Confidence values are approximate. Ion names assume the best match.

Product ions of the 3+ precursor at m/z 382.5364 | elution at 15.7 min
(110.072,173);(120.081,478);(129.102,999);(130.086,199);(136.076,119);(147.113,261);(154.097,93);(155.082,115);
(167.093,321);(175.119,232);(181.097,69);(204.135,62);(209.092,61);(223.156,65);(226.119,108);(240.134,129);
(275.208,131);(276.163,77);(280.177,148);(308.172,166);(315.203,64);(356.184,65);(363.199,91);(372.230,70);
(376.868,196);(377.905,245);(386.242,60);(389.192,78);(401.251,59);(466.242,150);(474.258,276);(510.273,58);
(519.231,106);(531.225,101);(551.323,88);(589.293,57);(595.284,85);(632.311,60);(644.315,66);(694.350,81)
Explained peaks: 110.072 (imm H), 120.081 (imm F), 129.102 (y1-H2O), 130.086 (y1-NH3), 147.113 (y1), 167.093 (a1), 275.208 (y2), 276.163 (y4++), 280.177 (a2), 308.172 (b2), 386.242 (y3-H2O), 466.242 (b4), 551.323 (y4), 595.284 (b5)
Proposed sequence: (cam)-HLTGEFEKK (weak, 40%) / H(cam)LTGEFEKK (very weak, 35%)
Same sequence; the site is what is uncertain.
Observed mass: 1144.587 Da

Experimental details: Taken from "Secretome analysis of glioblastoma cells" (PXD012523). Sample species: Homo sapiens. Conditions of this sample: strain: LN308 glioblastoma cell line; material: conditioned medium (secretome); medium: serum-free DMEM; extract: ethanol-precipitated proteins, tryptic digest. The digest was prepared with trypsin. Mass spectrometer: Q Exactive. Fragmentation method: HCD.